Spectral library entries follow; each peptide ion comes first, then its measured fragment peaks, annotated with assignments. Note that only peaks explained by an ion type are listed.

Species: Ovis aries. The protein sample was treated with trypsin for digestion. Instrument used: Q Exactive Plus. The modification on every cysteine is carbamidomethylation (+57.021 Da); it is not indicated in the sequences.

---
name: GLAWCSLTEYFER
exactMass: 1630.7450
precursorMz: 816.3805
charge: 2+
mz: [120.081, 133.043, 136.076, 143.118, 159.091, 171.113, 175.118, 230.129, 242.150, 258.122, 614.290, 743.334, 844.381, 957.474, 1044.498, 1204.530, 1390.608]
intensity: [60, 15, 32, 39, 100, 52, 46, 12, 23, 12, 33, 19, 43, 26, 70, 84, 22]
label: ["imm F", "imm C(cam)", "imm Y", "a2", "imm W", "b2", "y1", "internal AW-CO", "b3", "internal AW", "y4", "y5", "y6", "y7", "y8", "y9", "y10"]
How sure: confident

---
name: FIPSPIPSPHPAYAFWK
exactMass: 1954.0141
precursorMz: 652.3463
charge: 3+
mz: [147.113, 157.097, 159.091, 167.081, 183.149, 185.092, 211.144, 233.165, 235.119, 264.134, 282.145, 333.192, 395.229, 419.203, 480.260, 550.265, 558.784, 714.359, 785.396, 882.450, 1019.511, 1116.563, 1203.596, 1300.647]
intensity: [14, 47, 26, 24, 63, 42, 19, 57, 31, 23, 10, 19, 11, 21, 9, 11, 19, 8, 9, 100, 9, 24, 9, 61]
label: ["y1", "internal PS-CO", "imm W", "internal PS-H2O", "internal IP-CO", "internal PS", "internal IP", "a2", "internal PH", "internal PSP-H2O", "internal PSP", "y2", "internal IPSP", "internal PSPH", "y3", "y9-NH3²⁺", "y9²⁺", "y5", "y6", "y7", "y8", "y9", "y10", "y11"]
How sure: confident

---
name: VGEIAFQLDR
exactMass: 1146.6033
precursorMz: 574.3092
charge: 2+
mz: [84.045, 86.097, 101.071, 102.055, 120.081, 129.102, 157.097, 159.076, 175.119, 187.071, 215.139, 243.133, 286.139, 300.155, 403.228, 531.289, 678.356, 749.393, 862.478, 1048.542]
intensity: [18, 100, 10, 24, 68, 21, 30, 7, 38, 13, 13, 8, 36, 10, 10, 15, 43, 70, 27, 22]
label: ["imm E-H2O", "imm L/I", "imm Q", "imm E", "imm F", "a2", "b2", "internal GE-CO", "y1", "internal GE", "internal EI-CO", "internal EI", "b3", "internal GEI", "y3", "y4", "y5", "y6", "y7", "y9"]
How sure: confident

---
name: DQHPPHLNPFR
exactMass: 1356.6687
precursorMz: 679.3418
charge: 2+
mz: [101.071, 110.072, 175.119, 200.139, 228.134, 235.120, 363.140, 381.151, 392.218, 419.240, 440.742, 489.270, 533.283, 646.367, 783.428, 880.479, 960.505, 977.530]
intensity: [8, 92, 23, 29, 10, 12, 20, 31, 11, 9, 10, 33, 8, 10, 11, 35, 10, 100]
label: ["imm Q", "imm H", "y1", "internal LN-CO", "internal LN", "internal HP", "b3-H2O", "b3", "y6²⁺", "y3", "y7²⁺", "y8²⁺", "y4", "y5", "y6", "y7", "y8-NH3", "y8"]
How sure: confident